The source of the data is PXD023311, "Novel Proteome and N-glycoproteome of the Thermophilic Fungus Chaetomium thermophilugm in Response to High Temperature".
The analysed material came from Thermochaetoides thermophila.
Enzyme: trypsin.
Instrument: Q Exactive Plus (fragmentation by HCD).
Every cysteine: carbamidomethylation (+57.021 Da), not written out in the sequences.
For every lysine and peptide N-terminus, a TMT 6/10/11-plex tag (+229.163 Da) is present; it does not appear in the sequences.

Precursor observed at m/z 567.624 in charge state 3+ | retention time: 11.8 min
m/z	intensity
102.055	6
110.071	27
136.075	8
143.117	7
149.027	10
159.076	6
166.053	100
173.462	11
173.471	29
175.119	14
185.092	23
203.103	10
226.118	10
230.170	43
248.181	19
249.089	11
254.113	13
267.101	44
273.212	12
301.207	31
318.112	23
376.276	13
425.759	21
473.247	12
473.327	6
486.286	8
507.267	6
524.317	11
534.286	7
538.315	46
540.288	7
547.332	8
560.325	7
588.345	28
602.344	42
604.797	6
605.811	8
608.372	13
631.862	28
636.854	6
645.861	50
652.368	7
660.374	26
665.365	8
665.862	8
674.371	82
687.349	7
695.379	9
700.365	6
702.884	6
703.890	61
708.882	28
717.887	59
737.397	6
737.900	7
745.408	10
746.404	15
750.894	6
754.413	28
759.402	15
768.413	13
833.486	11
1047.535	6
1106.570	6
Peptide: APARPAGPQQSGSTM[Oxidation]
Assignment confidence: 0.99
Protein match: LsmAD domain-containing protein (CTHT_0015730, G0S224) | Protein positions: 620-634 | Organism: Chaetomium thermophilum | Measured neutral mass: 1699.850 Da | Residues whose order the peaks leave open: P2-G7, P8-Q9
Identified fragments:
| m/z | ion |
|---|---|
| 102.055 | y1-CH4SO |
| 166.053 | y1 |
| 203.103 | y2-CH4SO |
| 226.118 | internal PQ |
| 230.170 | intact tag |
| 249.089 | y2-H2O |
| 267.101 | y2 |
| 273.212 | a1 |
| 301.207 | b1 |
| 425.759 | b7(2+) |
| 538.315 | b9(2+) |
| 602.344 | b10(2+) |
| 608.372 | b4-NH3 |
| 636.854 | b11-H2O(2+) |
| 645.861 | b11(2+) |
| 665.365 | b12-H2O(2+) |
| 665.862 | b12-NH3(2+) |
| 674.371 | b12(2+) |
| 708.882 | b13-H2O(2+) |
| 717.887 | b13(2+) |
| 759.402 | b14-H2O(2+) |
| 768.413 | b14(2+) |
| 833.486 | b7-NH3 |